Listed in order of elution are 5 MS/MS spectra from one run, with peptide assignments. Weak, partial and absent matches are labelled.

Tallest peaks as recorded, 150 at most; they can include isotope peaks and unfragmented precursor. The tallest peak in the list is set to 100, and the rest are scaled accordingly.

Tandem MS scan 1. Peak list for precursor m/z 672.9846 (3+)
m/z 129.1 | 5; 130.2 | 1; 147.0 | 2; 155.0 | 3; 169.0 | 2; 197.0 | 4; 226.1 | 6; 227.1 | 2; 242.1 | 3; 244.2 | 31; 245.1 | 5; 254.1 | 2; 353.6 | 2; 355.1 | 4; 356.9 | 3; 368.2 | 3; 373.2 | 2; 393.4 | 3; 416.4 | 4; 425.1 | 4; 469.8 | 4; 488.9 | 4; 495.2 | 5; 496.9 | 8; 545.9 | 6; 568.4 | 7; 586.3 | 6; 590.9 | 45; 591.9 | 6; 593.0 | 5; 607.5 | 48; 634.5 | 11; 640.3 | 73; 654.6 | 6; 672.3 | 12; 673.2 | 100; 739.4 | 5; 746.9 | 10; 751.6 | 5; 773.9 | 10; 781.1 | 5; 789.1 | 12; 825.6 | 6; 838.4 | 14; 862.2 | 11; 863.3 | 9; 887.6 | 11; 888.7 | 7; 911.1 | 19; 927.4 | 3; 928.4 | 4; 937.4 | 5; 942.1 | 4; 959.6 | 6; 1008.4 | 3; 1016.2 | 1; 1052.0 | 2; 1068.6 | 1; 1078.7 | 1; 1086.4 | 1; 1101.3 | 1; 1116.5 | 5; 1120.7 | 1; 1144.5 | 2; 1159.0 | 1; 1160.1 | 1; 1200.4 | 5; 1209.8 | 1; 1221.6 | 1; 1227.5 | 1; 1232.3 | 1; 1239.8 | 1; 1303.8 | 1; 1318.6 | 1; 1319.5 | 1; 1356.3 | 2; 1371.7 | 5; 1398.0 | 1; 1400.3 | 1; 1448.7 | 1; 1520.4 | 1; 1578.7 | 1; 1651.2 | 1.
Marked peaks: 147.0 is y1 +K, 244.2 is y2 +P, 373.2 is y3 +E, 586.3 is y5 +NV, 927.4 is y8 +PED, 590.9 is y10^2+ +PR, 634.5 is y11^2+ +S, 825.6 is y14^2+ +SS[+79.9663]K, 911.1 is y16^2+ +GN, 959.6 is y17^2+ +P, 197.0 is b2 +VP, 254.1 is b3 +G, 368.2 is b4 +N, 545.9 is b10^2+, 887.6 is b16^2+, 129.1 is y1-H2O, 355.1 is y3-H2O, 568.4 is y5-H2O, 862.2 is y16-H3PO4^2+, 739.4 is b8-H3PO4, 496.9 is b10-H3PO4^2+, 838.4 is b16-H3PO4^2+, 169.0 is a2, 607.5 is y17-H3PO4^3+ or y16^3+, 640.3 is precursor-H3PO4^3+
ID: VPGNSS[+79.9663]KSPRPEDNVEPK - 0.45 / VPGNS[+79.9663]SKSPRPEDNVEPK - 0.35 / VPGNSSKS[+79.9663]PRPEDNVEPK - 0.20

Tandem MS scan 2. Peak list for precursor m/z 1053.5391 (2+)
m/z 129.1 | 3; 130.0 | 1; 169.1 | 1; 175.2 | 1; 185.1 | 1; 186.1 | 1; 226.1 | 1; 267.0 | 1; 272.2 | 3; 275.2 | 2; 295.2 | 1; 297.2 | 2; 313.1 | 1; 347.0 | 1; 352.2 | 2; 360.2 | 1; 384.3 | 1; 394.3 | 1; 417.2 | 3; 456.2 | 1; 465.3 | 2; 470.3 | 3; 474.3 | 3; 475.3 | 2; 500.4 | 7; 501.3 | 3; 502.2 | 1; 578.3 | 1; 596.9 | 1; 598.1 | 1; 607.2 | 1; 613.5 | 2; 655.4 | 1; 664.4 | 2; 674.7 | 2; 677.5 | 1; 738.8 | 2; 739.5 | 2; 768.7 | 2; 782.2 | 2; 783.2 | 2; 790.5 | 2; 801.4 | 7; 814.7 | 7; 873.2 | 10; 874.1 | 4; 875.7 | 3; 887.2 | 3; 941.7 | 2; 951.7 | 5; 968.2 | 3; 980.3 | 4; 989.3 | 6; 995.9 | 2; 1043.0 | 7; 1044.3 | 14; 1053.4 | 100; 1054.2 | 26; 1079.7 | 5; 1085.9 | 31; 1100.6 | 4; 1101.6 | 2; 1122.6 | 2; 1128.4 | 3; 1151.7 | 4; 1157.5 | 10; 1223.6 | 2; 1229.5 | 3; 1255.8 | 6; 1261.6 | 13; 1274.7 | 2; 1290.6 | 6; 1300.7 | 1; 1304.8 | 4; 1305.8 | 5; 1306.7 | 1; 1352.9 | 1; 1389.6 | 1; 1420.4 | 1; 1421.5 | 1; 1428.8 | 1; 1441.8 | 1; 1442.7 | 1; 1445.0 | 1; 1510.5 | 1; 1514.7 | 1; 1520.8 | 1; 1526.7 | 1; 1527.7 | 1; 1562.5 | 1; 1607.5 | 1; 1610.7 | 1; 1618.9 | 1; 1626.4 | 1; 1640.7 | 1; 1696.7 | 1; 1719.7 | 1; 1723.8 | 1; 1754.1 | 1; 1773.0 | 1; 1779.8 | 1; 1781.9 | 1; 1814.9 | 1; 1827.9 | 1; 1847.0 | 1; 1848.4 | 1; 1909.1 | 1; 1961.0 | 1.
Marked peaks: 470.3 is y4, 607.2 is y5 +H, 664.4 is y6 +G, 801.4 is y7 +H, 1428.8 is y13, 352.2 is b3 +GFF, 465.3 is b4 +L, 578.3 is b5 +L, 677.5 is b6 +V, 1304.8 is b12, 1441.8 is b13 +H, 887.2 is b16^2+ +GHH, 980.3 is b18^2+ +EG, 129.1 is y1-H2O, 783.2 is y7-H2O, 1044.3 is precursor-H2O^2+
ID: GFFLLVEGGRIDHGHHEGK at M+1 - 0.99
Matched intensity: 13%

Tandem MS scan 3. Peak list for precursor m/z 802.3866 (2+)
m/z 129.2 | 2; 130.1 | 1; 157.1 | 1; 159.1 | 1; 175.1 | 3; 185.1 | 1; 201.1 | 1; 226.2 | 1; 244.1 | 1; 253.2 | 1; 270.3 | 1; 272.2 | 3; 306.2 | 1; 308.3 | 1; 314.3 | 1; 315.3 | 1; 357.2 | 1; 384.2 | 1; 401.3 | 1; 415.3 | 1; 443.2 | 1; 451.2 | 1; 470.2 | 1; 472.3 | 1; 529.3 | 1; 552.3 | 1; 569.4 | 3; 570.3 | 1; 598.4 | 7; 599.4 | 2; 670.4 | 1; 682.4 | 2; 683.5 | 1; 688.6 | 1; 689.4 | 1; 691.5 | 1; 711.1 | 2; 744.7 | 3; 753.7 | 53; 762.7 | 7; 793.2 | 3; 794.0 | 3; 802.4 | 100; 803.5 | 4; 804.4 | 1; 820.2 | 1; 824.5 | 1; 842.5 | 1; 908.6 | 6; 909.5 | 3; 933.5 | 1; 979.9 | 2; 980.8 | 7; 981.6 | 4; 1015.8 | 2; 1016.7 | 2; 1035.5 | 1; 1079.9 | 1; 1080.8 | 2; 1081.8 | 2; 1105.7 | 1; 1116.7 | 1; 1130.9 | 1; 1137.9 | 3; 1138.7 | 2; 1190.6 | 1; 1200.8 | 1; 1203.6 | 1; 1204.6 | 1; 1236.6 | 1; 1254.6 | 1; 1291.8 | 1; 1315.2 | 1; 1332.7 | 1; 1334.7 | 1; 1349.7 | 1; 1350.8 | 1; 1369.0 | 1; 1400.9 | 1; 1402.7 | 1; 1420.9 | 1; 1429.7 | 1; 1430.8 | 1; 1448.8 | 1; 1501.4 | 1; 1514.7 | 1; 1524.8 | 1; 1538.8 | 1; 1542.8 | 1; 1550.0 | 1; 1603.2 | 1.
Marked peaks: 175.1 is y1 +R, 569.4 is y5, 682.4 is y6 +L, 908.6 is y8 +PE, 1035.5 is b8, 1236.6 is y11-H3PO4, 598.4 is b5-H3PO4, 824.5 is b7-H3PO4, 753.7 is precursor-H3PO4^2+, 570.3 is y5 13C, 599.4 is b5-H3PO4 13C, 683.5 is y6 13C, 909.5 is y8 13C
ID: LRMQS[+79.9663]PELPAPER - 0.98
Matched intensity: 31%

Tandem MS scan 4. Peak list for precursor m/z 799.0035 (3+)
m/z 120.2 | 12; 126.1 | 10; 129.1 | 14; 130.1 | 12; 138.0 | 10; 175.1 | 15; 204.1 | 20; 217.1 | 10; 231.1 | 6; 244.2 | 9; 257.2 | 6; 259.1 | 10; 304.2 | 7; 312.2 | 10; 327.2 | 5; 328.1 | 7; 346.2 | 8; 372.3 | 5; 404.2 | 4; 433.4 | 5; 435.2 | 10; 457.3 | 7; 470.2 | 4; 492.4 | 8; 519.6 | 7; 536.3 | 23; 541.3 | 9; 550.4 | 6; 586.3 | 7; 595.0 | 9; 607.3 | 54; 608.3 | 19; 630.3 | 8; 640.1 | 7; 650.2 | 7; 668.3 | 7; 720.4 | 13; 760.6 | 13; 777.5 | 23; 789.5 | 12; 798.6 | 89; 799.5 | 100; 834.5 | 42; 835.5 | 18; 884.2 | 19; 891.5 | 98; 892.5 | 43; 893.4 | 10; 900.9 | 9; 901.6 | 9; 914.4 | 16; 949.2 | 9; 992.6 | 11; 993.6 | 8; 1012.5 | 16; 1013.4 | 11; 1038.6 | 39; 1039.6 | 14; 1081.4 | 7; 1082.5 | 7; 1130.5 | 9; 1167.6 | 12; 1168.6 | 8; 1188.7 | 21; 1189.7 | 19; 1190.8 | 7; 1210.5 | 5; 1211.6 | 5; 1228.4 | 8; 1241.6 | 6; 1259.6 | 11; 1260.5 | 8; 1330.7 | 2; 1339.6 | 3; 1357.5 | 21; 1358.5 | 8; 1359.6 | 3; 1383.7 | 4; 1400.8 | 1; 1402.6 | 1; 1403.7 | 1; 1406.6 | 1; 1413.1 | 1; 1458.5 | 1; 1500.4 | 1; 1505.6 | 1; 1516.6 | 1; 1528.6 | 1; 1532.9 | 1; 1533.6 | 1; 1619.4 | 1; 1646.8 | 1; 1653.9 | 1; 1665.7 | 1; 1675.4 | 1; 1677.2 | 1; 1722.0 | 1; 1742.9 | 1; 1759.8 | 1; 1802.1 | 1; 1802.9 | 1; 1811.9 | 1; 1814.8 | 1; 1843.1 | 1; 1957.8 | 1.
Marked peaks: 175.1 is y1 +R, 304.2 is y2 +E, 435.2 is y3 +M, 536.3 is y4 +T, 607.3 is y5 +A, 720.4 is y6 +I, 777.5 is y7 +G, 834.5 is y8 +G, 891.5 is y9 +G, 1038.6 is y10 +F, 519.6 is y10^2+, 1167.6 is y11 +E, 1383.7 is y13 +SE, 372.3 is b3 +KGW, 668.3 is b5 +S[+79.9663]E, 884.2 is b7 +SE, 550.4 is b9^2+ +QS, 1228.4 is b10 +E, 1357.5 is b11 +E, 640.1 is y12-H2O^2+, 650.2 is b5-H2O, 914.4 is b8-H3PO4, 1081.4 is b9-H2O, 1130.5 is b10-H3PO4, 1210.5 is b10-H2O, 1259.6 is b11-H3PO4, 1339.6 is b11-H2O, 630.3 is b11-H3PO4^2+, 1406.6 is b12-H3PO4, 789.5 is b15-H3PO4^2+, 1012.5 is b8 or y18^2+, 120.2 is immonium F, 608.3 is y5 13C, 835.5 is y8 13C, 892.5 is y9 13C, 1039.6 is y10 13C, 1168.6 is y11 13C, 1211.6 is b10-H2O 13C, 1260.5 is b11-H3PO4 13C, 1358.5 is b11 13C
ID: KGWS[+79.9663]ESEQSEEFGGGIATMER - 0.90 / KGWSES[+79.9663]EQSEEFGGGIATMER - 0.05
Matched intensity: 55%

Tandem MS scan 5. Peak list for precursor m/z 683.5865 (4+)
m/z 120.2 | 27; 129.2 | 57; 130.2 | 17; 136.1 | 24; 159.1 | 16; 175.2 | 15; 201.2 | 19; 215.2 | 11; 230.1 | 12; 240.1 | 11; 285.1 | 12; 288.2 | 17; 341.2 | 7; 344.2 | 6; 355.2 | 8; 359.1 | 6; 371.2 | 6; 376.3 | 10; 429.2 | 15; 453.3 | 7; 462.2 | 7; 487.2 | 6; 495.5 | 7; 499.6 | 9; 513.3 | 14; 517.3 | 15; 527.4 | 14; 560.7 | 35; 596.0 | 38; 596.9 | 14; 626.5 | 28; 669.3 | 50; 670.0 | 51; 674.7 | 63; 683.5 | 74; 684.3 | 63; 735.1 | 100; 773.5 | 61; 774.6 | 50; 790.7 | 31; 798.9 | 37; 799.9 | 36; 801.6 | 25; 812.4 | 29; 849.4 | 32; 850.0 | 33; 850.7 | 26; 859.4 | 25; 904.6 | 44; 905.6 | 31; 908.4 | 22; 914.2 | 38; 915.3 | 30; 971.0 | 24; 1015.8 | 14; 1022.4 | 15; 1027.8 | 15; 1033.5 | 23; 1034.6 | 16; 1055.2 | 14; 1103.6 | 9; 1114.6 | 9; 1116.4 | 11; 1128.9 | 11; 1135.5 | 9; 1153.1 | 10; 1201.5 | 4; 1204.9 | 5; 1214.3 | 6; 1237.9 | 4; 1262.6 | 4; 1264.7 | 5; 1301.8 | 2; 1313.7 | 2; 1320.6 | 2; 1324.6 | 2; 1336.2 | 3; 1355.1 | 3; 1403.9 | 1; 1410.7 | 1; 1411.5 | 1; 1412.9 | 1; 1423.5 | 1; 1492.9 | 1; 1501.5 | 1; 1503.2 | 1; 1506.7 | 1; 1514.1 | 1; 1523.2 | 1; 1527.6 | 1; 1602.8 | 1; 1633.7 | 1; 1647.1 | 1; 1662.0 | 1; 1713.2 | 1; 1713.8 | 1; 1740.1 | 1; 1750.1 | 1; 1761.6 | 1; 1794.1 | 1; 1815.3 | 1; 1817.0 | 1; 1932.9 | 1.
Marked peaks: 175.2 is y1 +R, 288.2 is y2 +L, 596.0 is y10^2+, 669.3 is y11^2+ +F, 735.1 is y12^2+ +M, 798.9 is y13^2+ +Q, 849.4 is y14^2+ +T, 914.2 is y15^2+ +E, 285.1 is b2 +HF, 513.3 is b4 +LD, 626.5 is b5 +L, 773.5 is b6 +F, 904.6 is b7 +M, 1033.5 is b8 +E, 517.3 is b8^2+, 1262.6 is b10 +TQ, 908.4 is b15^2+, 1022.4 is b17^2+ +VQ, 1320.6 is y11-NH3, 495.5 is b4-H2O, 560.7 is y9^2+ or y14-H2O^3+, 120.2 is immonium F, 905.6 is b7 13C, 1034.6 is b8 13C
ID: HFLDLFMETQMFAGFVQDRELR at M+1 - 0.99
Matched intensity: 41%

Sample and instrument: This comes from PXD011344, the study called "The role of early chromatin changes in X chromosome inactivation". Species sampled: Mus musculus. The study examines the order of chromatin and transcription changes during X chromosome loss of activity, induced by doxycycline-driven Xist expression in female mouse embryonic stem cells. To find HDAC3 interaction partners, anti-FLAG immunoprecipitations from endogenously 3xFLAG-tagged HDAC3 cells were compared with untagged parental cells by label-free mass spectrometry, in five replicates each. The sample: strain: TX1072 female embryonic stem cell line or derived clone; material: embryonic stem cell nuclear extract; extract: anti-FLAG immunoprecipitation, on-bead digest. The protease here was trypsin. The fragmentation method was HCD, and the measurements were made on Orbitrap Fusion. Fragment tolerance: 0.5 m/z.